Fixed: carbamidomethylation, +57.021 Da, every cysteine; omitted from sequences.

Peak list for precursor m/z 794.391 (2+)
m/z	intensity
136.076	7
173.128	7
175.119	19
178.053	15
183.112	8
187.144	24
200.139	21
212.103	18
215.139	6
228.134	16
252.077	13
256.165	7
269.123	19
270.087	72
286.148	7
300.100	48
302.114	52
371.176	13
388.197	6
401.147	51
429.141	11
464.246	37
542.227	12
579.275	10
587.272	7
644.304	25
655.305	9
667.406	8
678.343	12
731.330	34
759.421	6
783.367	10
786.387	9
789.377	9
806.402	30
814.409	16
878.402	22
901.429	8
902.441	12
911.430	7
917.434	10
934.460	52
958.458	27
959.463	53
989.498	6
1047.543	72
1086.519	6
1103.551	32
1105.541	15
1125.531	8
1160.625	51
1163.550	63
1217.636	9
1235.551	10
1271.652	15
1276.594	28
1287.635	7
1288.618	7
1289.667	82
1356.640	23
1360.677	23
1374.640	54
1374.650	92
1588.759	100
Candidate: TLPNGFGGLSGPEGER
Match probability: 90%
Other candidates: none
PTMs: none; Matched intensity: 13%; Bond coverage: 9 of 15; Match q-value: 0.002; Protein: Sentrin-specific protease 3 (Senp3, Q9EP97); Protein positions: 238-253; Taxon: Mus musculus; Order not shown by the fragments: T1-L2, N4-G5, G8-L9, P12-E15
Matched peaks: 175.119 y1, 187.144 a2, 215.139 b2, 286.148 y2-H2O, 587.272 y5, 644.304 y6, 731.330 y7, 901.429 y9, 958.458 y10, 1105.541 y11, 1276.594 y13

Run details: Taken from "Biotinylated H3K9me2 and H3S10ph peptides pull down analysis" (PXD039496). The material is from Mus musculus. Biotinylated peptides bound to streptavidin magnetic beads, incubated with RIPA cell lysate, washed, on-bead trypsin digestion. Sample conditions: strain: EGFP-SSC cell line; material: spermatogonial stem cell lysate; time: 48 h differentiation co-culture; extract: biotin-streptavidin peptide pull-down, on-bead digest. Digestion: trypsin. The peptides were measured on Orbitrap Fusion Lumos. The software merged each recognised isotope cluster into one peak at charge 1.